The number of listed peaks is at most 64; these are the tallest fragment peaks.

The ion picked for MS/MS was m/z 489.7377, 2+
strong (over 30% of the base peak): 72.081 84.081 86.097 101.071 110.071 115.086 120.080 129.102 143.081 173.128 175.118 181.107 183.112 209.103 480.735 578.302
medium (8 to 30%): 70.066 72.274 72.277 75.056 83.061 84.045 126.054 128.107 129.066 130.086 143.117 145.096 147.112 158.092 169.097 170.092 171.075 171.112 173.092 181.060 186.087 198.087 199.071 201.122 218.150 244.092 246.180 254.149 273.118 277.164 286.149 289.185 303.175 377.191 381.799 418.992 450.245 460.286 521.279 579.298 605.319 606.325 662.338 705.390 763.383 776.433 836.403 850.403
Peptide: QSGQGAFQR, probability 0.99
Modified residues: none
Molecular formula: C40H63N15O14
Monoisotopic mass: 977.4679 Da
Intensity explained: 24%
Backbone bonds with an ion: 8 of 8
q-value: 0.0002
Organism: Nitrospira moscoviensis
Measured neutral mass: 977.461 Da
Order taken from the database: none
Peak identities: Imm-Q-NH3 (84.05) | a1 (101.07) | Imm-F (120.08) | y1-NH3 (158.09) | y1 (175.12) | b2-H2O (198.09) | b2-NH3 (199.07) | b3 (273.12) | y2-NH3 (286.15) | y2 (303.18) | y3 (450.25) | precursor-H2O++ (480.74) | y4 (521.28) | y5 (578.30) | y7 (763.38) | y8 (850.40)

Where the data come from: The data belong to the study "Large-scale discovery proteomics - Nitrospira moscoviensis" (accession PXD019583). The biological material was derived from Nitrospira moscoviensis. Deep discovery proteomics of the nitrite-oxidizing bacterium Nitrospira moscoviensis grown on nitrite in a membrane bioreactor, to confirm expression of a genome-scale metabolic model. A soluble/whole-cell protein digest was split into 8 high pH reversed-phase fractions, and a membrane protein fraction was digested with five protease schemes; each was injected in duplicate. Sample conditions: run type: fraction series; strain: M-1; genome: NZ_CP011801.1; material: cells; medium: NOB mineral salts medium with nitrite; setting: membrane bioreactor, steady state; extract: soluble protein fraction, high pH reversed-phase fractionated; fraction: high pH fraction 2. The sample was digested using trypsin. MS used: Q Exactive.